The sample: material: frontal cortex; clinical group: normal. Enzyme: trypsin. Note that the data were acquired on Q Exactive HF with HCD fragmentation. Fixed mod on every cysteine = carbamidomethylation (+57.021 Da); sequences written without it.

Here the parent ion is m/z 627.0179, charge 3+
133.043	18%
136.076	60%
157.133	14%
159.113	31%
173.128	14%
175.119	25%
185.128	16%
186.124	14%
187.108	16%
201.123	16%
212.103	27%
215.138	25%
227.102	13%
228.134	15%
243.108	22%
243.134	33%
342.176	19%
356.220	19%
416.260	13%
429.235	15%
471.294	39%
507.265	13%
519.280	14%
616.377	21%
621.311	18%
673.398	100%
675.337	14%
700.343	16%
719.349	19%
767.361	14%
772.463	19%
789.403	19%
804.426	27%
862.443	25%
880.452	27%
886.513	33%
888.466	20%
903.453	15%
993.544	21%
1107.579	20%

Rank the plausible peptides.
{"ALVSHN[Deamidated]GSLINVGSLLQR": "90%"}

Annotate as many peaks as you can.
175.119 y1, 416.260 y3, 616.377 y5, 673.398 y6, 772.463 y7, 886.513 y8, 185.128 b2, 767.361 b8, 880.452 b9, 993.544 b10, 1107.579 b11, 862.443 b9-18, 157.133 a2

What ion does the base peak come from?
The ion y6 gives the peak at m/z 673.398; it corresponds to the last 6 residues (GSLLQR), charge 1+.

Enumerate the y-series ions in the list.
y1, y3, y5, y6, y7 and y8.

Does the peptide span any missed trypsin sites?
No site was missed.

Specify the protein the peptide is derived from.
Cell cycle and apoptosis regulator protein 2 (CCAR2, Q8N163), residues 801 to 818.